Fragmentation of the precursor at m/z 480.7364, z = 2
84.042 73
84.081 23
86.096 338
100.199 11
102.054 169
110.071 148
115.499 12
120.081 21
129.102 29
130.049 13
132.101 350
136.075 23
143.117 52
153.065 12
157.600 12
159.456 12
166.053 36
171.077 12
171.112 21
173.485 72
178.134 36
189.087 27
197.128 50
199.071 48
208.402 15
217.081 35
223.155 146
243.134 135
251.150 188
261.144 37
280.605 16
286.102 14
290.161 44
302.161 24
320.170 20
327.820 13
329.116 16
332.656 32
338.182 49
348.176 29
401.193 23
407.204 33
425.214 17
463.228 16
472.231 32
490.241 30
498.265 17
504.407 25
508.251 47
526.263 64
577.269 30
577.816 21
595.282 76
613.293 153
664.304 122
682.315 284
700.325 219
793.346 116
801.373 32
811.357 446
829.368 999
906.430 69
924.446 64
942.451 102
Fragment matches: 86.096 imm(L/I), 102.054 imm(E), 110.071 imm(H), 132.101 y_1, 171.077 int. ST-H2O, 189.087 int. ST, 199.071 int. SE-H2O, 217.081 int. SE, 223.155 a_2, 243.134 y_2-H2O, 251.150 b_2, 261.144 y_2, 320.170 b_3-H2O, 338.182 b_3, 348.176 y_3, 407.204 b_4-H2O, 425.214 b_4, 498.265 a_5, 508.251 b_5-H2O, 526.263 b_5, 595.282 b_6-H2O, 613.293 b_6, 682.315 b_7-H2O, 700.325 b_7, 801.373 a_8, 811.357 b_8-H2O, 829.368 b_8
Candidate sequences: {"HLSSTSSEL": "very high"}
Chemical formula: C39H65N11O17 | Monoisotopic mass: 959.4560 Da | Error: +2.3 ppm | Explained intensity: 76% | Species: Homo sapiens | Measured neutral mass: 959.458 Da

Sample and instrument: Origin (species): Homo sapiens. Experimental condition: run type: fraction series; strain: SK-N-MC expressing HLA-A*02:01; material: cells; health: Ewing sarcoma; treatment: untreated; extract: HLA class I peptides (bb7.2 immunoprecipitation); fraction: 2. Enzyme: none (no digestion step). The instrument in this experiment was Orbitrap Fusion.